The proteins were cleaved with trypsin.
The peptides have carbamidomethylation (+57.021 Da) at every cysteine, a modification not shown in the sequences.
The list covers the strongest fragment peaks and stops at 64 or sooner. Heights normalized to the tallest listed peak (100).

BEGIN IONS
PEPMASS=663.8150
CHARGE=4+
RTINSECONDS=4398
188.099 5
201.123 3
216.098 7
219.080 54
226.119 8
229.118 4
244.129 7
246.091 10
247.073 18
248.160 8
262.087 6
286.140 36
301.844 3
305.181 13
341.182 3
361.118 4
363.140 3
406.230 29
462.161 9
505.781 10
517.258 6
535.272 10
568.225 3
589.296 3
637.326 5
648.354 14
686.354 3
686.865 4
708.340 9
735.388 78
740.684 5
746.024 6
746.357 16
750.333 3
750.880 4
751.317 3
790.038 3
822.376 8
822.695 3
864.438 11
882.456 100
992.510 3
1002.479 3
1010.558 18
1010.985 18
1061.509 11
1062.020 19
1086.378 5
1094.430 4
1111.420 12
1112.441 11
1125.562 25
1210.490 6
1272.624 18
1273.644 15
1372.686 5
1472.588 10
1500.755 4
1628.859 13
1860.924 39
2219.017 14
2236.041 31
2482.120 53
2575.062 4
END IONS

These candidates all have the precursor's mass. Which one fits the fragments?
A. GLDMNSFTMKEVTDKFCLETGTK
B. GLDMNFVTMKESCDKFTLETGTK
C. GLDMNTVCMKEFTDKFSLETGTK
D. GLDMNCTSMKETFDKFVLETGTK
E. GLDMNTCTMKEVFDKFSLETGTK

E

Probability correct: 0.99
Matched peaks: 882.46 y8; 735.39 y7; 219.08 internal DM-CO; 2482.12 y21; 1860.92 y16; 286.14 b3; 2236.04 y19; 406.23 y4; 1125.56 y10; 1062.02 y18++ isotope; 247.07 internal DM; 1010.99 y17++; 1010.56 y9; 648.35 y6; 2219.02 y19-NH3; 305.18 y3; 1628.86 y14; 1061.51 y18++; 864.44 y8-H2O; 246.09 internal MN; 535.27 y5; 505.78 y9++; 462.16 internal DMNT; 248.16 y2; 216.10 internal NT; 244.13 internal DK; 517.26 y5-H2O; 262.09 internal TC; 746.02 y19+++; 229.12 internal LD; 750.88 y13++; 361.12 internal DMN; 1500.76 y13; 1002.48 y17-NH3++; 568.23 b10-NH3++; 686.35 y12++; 201.12 internal SL